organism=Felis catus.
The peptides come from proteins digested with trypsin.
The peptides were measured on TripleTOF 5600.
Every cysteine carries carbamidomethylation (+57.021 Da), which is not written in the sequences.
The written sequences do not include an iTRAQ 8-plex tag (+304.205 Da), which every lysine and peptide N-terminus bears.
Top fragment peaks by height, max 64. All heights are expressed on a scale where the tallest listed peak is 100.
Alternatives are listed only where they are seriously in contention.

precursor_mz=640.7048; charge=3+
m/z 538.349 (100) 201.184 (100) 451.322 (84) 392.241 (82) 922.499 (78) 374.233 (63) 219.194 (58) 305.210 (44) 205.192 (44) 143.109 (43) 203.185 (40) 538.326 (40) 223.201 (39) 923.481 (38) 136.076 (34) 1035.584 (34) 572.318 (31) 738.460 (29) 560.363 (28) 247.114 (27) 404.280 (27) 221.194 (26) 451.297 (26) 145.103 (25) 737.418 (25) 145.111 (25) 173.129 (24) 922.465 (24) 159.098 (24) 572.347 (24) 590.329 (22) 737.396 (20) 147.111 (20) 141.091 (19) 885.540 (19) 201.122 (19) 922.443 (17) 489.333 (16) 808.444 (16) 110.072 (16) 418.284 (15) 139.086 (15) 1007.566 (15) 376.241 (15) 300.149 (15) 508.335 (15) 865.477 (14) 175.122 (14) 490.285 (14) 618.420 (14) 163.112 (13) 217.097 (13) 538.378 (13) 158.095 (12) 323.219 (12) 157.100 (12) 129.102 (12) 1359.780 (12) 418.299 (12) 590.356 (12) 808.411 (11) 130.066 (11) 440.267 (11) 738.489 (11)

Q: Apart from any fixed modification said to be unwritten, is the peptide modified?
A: No modifications to list.

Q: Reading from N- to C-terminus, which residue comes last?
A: K, lysine.

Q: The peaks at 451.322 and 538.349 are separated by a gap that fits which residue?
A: Difference 87.027, in line with serine (S) (residue mass 87.032).

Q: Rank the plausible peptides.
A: SPTFAGGLFSISK
P(correct): 99%
Other candidates: nothing close

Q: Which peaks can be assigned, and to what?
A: 451.322 = y1+; 538.349 = y2+; 737.418 = b4+; 865.477 = b6+; 885.540 = y5+; 922.499 = b7+; 1035.584 = b8+

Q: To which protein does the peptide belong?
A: Polypeptide N-acetylgalactosaminyltransferase (GALNT6, A0ABI7ZP79), residues 351 to 363.